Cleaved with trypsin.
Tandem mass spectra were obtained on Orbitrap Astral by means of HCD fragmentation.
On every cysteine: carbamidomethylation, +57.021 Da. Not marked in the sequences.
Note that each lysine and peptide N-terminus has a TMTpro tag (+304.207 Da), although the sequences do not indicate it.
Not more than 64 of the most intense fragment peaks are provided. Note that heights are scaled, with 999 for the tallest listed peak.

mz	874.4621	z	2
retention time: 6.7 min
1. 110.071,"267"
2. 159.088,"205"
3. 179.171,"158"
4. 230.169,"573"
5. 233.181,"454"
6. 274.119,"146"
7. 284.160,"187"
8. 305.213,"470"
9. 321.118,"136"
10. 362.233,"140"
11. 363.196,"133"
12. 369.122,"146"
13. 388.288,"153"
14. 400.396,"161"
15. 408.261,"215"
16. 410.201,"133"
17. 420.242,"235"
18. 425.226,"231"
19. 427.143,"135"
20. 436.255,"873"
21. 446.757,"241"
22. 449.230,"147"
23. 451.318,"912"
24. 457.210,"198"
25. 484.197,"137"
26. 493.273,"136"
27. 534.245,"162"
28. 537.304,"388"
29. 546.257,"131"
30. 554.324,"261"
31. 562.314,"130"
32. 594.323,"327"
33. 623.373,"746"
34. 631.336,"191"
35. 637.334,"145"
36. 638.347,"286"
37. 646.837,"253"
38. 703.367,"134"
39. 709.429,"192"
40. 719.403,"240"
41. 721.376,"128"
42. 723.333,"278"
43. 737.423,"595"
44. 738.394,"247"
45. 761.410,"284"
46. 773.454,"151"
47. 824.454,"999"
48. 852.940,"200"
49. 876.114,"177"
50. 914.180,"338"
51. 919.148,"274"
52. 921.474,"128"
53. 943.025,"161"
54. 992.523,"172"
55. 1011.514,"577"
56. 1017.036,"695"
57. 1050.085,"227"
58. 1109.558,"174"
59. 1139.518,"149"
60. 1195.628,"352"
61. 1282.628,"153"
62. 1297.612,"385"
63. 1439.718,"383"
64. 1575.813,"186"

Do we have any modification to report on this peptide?
No modifications to list.

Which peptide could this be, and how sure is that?
1) MTTVSWDGDK, high, 99%

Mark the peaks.
m/z 451.318: y1
m/z 623.373: y3
m/z 738.394: y4
m/z 1011.514: y6
m/z 436.255: b1
m/z 537.304: b2
m/z 638.347: b3
m/z 737.423: b4
m/z 824.454: b5
m/z 1297.612: b9
m/z 721.376: y4-NH3
m/z 719.403: b4-H2O
m/z 992.523: b6-H2O
m/z 408.261: a1
m/z 709.429: a4
m/z 305.213: cleaved tag